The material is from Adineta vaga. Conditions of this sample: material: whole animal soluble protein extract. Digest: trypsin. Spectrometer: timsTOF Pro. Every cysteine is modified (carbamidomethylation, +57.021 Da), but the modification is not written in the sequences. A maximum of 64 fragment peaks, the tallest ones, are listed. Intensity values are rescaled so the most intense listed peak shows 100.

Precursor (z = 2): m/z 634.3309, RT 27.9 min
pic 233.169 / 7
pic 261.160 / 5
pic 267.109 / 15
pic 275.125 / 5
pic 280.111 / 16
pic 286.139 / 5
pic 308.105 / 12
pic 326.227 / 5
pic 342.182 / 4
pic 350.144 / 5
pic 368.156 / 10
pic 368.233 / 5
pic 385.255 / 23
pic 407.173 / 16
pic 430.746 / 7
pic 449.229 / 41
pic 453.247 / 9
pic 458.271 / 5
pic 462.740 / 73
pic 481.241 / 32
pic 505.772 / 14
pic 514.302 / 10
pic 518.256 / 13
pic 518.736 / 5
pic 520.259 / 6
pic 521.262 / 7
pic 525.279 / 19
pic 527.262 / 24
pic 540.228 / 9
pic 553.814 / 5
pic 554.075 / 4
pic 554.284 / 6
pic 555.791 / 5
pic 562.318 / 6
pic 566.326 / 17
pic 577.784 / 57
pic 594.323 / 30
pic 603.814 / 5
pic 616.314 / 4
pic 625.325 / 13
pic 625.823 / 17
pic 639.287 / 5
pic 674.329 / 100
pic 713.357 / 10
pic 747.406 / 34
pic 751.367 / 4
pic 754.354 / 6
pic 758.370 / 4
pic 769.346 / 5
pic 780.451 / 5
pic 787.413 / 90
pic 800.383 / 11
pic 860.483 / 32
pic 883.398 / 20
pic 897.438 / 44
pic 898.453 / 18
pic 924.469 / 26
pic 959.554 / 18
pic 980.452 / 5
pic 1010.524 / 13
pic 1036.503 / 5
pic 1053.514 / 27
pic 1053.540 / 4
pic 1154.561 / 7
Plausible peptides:
1) ITEHLCEPLR [99%]
Mods: only the fixed ones
Formula: C54H90N16O17S
Error: +6.5 ppm
Matched intensity: 59%
Backbone bonds with an ion: 8 of 9
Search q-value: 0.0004
Residues the ladder does not order: L9-R10
Assigned peaks:
385.255  y(3)
514.302  y(4)
674.329  y(5)
787.413  y(6)
924.469  y(7)
462.740  y(7)^2
1053.514  y(8)
527.262  y(8)^2
1154.561  y(9)
577.784  y(9)^2
481.241  b(4)
594.323  b(5)
754.354  b(6)
883.398  b(7)
980.452  b(8)
368.233  y(3)-NH3
518.256  y(8)-H2O^2
453.247  a(4)
566.326  a(5)
625.325  precursor-H2O^2
267.109  int(EH)
350.144  int(TEH-H2O)
368.156  int(TEH)
625.823  precursor-H2O^2+i